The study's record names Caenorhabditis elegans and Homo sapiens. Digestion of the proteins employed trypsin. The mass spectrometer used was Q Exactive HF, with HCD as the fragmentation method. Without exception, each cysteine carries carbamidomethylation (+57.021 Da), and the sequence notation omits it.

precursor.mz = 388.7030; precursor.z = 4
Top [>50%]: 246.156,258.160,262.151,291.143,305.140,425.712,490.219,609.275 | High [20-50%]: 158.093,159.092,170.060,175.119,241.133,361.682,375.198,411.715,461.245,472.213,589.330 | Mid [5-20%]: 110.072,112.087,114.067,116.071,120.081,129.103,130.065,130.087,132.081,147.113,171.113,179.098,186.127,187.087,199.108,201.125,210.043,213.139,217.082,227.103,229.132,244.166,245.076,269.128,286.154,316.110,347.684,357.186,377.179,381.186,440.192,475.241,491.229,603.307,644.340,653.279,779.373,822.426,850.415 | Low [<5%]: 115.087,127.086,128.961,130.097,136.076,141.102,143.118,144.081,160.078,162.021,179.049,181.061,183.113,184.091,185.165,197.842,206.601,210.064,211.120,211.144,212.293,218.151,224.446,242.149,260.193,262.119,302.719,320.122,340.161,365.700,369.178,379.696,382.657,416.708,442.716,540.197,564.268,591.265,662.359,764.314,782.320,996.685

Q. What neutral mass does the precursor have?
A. With 1.00728 as the proton mass, (m/z − 1.00728) × 4 = 1550.783 Da.

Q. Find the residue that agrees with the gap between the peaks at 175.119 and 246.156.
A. The residue mass of alanine (A) is 71.037, which matches the gap of 71.037.

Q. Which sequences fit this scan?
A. AREDHIGAVLDEAR
Confidence in the match: very strong, 99%

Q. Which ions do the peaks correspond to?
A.
175.119,y1
246.156,y2
375.198,y3
490.219,y4
603.307,y5
357.186,b3
179.098,b3 2+
472.213,b4
609.275,b5
305.140,b5 2+
361.682,b6 2+
779.373,b7
850.415,b8
425.712,b8 2+
475.241,b9 2+
158.093,y1-NH3
229.132,y2-NH3
211.120,b2-NH3
340.161,b3-NH3
591.265,b5-H2O
381.186,b7-H2O 2+
416.708,b8-H2O 2+
143.118,internal IG-CO
171.113,internal IG
217.082,internal ED-CO
242.149,internal IGA
245.076,internal ED
110.072,imm. H
112.087,imm. R-NH3